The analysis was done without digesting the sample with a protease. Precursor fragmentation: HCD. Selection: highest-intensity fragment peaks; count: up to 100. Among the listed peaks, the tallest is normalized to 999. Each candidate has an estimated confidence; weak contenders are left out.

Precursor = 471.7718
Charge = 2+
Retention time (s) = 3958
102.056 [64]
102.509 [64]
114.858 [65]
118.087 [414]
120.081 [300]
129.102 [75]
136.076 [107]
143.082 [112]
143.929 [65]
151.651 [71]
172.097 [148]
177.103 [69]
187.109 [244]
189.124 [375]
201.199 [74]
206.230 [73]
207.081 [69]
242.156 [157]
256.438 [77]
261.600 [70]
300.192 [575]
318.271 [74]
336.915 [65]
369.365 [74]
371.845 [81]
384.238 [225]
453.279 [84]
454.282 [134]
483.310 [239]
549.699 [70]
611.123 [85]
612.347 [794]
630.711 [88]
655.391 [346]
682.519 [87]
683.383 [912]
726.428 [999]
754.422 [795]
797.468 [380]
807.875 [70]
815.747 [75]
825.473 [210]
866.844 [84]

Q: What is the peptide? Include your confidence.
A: RNIVEAAAV
Certainty: very high

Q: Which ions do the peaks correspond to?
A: 102.06: immonium E, 118.09: y1+, 143.08: int AA, 189.12: y2+, 242.16: b4++, 384.24: b3+, 612.35: b5+, 655.39: a6+, 683.38: b6+, 726.43: a7+, 754.42: b7+

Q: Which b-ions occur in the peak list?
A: b3, b4, b5, b6 and b7.